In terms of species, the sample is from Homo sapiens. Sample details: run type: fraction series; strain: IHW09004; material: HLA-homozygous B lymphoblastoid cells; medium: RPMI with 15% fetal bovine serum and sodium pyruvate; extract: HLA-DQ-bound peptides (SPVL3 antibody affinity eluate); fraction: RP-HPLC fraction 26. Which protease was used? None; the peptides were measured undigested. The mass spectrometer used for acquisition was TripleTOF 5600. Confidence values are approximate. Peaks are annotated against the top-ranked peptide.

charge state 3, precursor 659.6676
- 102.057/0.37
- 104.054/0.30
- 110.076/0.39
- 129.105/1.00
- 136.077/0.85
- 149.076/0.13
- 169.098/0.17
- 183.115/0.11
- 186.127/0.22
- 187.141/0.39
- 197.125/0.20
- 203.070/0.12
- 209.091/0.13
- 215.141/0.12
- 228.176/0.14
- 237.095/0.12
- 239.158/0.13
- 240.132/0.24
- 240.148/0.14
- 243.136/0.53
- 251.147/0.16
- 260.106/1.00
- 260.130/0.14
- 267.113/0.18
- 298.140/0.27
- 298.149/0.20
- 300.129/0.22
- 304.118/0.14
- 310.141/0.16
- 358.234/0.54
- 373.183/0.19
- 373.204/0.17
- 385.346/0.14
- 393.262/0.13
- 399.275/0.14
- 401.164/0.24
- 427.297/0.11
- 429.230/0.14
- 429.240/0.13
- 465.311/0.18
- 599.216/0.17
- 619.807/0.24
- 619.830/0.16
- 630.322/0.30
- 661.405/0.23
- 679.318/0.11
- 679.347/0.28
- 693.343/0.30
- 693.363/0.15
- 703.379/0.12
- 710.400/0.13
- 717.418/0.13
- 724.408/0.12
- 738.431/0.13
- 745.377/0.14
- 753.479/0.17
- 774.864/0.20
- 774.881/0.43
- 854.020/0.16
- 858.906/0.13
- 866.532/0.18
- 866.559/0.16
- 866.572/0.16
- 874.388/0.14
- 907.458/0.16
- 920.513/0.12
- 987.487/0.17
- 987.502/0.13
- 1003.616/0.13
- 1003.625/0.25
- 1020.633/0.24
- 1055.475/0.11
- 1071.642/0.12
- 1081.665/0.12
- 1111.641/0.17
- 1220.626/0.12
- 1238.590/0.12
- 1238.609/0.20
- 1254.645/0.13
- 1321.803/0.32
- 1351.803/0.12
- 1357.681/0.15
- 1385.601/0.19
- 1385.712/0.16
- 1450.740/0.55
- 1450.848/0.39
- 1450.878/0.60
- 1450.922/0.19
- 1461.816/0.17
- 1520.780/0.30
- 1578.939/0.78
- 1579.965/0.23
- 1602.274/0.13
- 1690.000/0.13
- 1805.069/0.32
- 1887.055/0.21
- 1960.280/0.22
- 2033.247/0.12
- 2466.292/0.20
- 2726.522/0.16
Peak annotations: y(4)+ 429.230, b(2)+ +HE 267.113, b(11)+ 1238.609, b(11)++ 619.807, b(12)+ +F 1385.712, b(12)++ 693.343, b(13)++ +Y 774.881, b(15)++ +PA 858.906, y(2)-H2O+ 243.136, y(13)-H2O+ 1520.780, b(11)-H2O+ 1220.626, a(3)+ 310.141, a(12)+ 1357.681, immonium E 102.057, immonium Y 136.077
Possible identities:
- HEATLRCWALGFYPAEI [strong]
Modifications: none | Chemical formula: C92H133N23O24S | Theoretical neutral mass: 1975.9615 Da | Precursor error: +9.9 ppm | Bond coverage: 5 of 16 | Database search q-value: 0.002 | Neutral mass: 1975.981 Da | Stretches of unproven order: H1-E2, A3-G11, P14-A15, E16-I17